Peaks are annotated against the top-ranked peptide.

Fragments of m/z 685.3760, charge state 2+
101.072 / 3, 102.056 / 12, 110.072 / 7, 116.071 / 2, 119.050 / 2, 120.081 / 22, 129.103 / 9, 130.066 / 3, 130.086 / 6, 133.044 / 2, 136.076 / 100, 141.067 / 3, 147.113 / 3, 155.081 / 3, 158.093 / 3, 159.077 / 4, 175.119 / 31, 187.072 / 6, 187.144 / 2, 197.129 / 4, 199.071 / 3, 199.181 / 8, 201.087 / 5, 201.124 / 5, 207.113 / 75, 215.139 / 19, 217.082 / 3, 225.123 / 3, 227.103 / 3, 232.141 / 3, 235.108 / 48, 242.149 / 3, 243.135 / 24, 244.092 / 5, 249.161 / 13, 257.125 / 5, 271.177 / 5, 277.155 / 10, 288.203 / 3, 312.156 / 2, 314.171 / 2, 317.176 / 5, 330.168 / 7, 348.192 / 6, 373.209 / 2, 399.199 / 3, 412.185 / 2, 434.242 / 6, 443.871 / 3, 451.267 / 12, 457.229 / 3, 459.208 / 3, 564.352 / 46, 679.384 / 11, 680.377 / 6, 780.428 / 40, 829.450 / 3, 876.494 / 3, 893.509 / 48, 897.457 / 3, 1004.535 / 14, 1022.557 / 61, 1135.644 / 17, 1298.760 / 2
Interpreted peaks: 136.076 [imm. Y] | 207.113 [a2] | 1022.557 [y8] | 893.509 [y7] | 235.108 [b2] | 564.352 [y4] | 780.428 [y6] | 175.119 [y1] | 243.135 [int. IE] | 215.139 [int. LT] | 1135.644 [y9] | 1004.535 [y8-H2O] | 249.161 [int. YI-CO] | 451.267 [y3] | 102.056 [imm. E] | 679.384 [y5] | 277.155 [int. YI] | 330.168 [int. LTD] | 434.242 [y3-NH3] | 348.192 [b3] | 271.177 [y2-NH3] | 197.129 [int. LT-H2O] | 288.203 [y2] | 217.082 [int. TD] | 459.208 [int. ELTD] | 158.093 [y1-NH3] | 225.123 [int. IE-H2O] | 199.071 [int. TD-H2O] | 187.144 [int. LT-CO] | 312.156 [int. LTD-H2O]
Shortlist:
1. AYIELTDIYLR | secure
Calculated mass: 1368.7289 Da
Error: +6.2 ppm
Intensity explained: 81%
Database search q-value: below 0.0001
Protein: Outer membrane lipoprotein BamD-like domain-containing protein (HMPREF9195_01502, A0AA87TG43)
Residues whose order the peaks leave open: A1-Y2

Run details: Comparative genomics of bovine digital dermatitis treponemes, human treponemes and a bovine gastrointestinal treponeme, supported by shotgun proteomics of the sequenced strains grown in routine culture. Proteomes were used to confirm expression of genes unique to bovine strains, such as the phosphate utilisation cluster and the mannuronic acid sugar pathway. Sample conditions: material: cell pellet. Peptides were generated by digestion with trypsin. Spectra from Q Exactive.